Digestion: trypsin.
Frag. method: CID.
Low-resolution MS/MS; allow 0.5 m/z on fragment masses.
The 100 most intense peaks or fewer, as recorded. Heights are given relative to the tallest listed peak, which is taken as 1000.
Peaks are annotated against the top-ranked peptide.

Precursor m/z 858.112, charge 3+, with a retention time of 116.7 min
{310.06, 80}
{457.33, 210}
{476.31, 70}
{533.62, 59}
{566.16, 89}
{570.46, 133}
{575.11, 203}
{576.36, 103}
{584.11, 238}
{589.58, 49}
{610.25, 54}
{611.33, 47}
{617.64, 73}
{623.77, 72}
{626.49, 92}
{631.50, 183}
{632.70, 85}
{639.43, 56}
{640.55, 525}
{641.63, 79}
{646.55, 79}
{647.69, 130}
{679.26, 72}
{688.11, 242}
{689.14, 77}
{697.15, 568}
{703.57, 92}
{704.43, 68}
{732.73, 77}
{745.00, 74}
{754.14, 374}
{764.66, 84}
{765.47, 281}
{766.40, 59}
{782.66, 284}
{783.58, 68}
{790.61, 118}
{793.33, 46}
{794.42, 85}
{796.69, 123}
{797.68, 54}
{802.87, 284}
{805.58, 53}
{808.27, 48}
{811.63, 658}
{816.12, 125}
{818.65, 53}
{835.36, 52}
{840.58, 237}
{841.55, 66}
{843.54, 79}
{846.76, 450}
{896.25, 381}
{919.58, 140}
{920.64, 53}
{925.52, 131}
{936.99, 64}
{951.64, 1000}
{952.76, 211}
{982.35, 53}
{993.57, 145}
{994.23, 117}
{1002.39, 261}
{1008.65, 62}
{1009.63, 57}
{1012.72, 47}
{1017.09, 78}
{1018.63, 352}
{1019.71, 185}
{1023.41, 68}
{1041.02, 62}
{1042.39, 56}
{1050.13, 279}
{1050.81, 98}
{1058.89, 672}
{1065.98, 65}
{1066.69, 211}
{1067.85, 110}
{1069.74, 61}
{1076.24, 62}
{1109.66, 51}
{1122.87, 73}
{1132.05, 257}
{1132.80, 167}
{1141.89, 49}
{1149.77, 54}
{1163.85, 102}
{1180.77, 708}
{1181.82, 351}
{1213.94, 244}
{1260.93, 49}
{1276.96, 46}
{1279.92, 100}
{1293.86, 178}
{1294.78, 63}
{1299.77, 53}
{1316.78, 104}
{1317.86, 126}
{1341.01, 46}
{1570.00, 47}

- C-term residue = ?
  Residue: lysine (K).

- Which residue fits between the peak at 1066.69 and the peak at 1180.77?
  A difference of 114.08 is observed; it matches asparagine (N), residue mass 114.04.

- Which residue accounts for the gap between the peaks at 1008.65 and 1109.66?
  They sit 101.01 apart, and that matches threonine (T) (residue mass 101.05).

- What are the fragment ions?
  951.64,y8
1180.77,y10
1058.89,b19(2+)
811.63,b14(2+)
697.15,b12(2+)
640.55,b11(2+)
896.25,y16(2+)
754.14,b13(2+)
1181.82,y10 M+1
765.47,b6-NH3
1002.39,b18(2+)
1132.05,b20(2+)
1213.94,b21(2+) or y21-H2O(2+)
688.11,b12-H2O(2+)
584.11,b10(2+)
952.76,y8 M+1
1066.69,y9
457.33,y3
631.50,b11-H2O(2+)
1293.86,y11
570.46,y4
647.69,y11(2+)
1067.85,y9 M+1
626.49,a5
732.73,y13(2+)
745.00,b13-H2O(2+)
1294.78,y11 M+1
1008.65,b8
766.40,b6-NH3 M+1
1109.66,b9

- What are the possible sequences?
  QQFHIQPETGLLNDPNGLIFYK (0.99)

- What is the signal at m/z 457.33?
  m/z 457.33: y3, the last 3 residues (FYK), charge 1+.

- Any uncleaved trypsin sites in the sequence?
  No.

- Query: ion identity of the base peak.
  The peak at m/z 951.64 is assigned to y8, which represents the last 8 residues (PNGLIFYK), charge 1+.